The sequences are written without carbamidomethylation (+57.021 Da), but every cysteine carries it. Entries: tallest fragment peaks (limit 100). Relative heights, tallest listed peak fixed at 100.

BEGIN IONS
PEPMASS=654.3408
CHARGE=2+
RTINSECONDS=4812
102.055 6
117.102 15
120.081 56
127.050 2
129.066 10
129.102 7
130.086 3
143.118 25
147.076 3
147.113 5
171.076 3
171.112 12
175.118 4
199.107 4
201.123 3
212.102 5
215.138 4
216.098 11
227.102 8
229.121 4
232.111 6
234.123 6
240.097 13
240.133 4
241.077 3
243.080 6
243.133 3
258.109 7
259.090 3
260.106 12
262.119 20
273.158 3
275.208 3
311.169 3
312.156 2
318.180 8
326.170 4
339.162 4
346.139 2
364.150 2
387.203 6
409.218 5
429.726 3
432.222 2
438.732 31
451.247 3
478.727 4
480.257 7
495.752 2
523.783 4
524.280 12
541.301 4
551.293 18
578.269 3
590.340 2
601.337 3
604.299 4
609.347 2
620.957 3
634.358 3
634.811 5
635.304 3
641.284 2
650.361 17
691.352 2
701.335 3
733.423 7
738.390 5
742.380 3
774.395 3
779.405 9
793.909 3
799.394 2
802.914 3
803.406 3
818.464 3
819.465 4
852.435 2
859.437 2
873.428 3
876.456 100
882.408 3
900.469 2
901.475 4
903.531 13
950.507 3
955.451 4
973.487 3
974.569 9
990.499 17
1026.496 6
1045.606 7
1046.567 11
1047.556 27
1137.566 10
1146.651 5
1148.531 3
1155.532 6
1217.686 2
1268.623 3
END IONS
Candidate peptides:
1) GIFNPEVAASFR [confident]
Modifications: none; Chemical formula: C60H90N16O17; Calculated mass: 1306.6670 Da; Error: +0.0 ppm; Matched intensity: 51%; Bond coverage: 9 of 11; Neutral mass: 1306.667 Da; Residues the ladder does not order: G1-I2, S10-F11
Marked peaks: y1+ +R (175.118), y3+ +SF (409.218), y4+ +A (480.257), y5+ +A (551.293), y6+ +V (650.361), y7+ +E (779.405), y8+ +P (876.456), y8++ (438.732), y9+ +N (990.499), y9++ (495.752), y10+ +F (1137.566), b2+ +GI (171.112), b3+ +F (318.180), b4+ +N (432.222), y8-NH3+ (859.437), y8-H2O++ (429.726), a2+ (143.118), internal PE-CO (199.107), internal NP (212.102), internal PE (227.102), internal FN-CO (234.123), internal FN (262.119), internal PEV (326.170), Imm-E (102.055), Imm-F (120.081)
Apparently also in the isolation window: TNFDTLLEAGCHFGHLK, 3+, precursor 653.98. Ions: y1+ (147.113), b2+ (216.098), y8+ (955.451), y9+ (1026.496), y10+ (1155.532), y11+ (1268.623)

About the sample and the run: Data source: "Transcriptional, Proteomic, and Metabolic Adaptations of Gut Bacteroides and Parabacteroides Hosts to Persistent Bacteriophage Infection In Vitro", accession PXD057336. The proteins underwent trypsin digestion. Fragmentation by HCD; spectra measured on Orbitrap Exploris 480.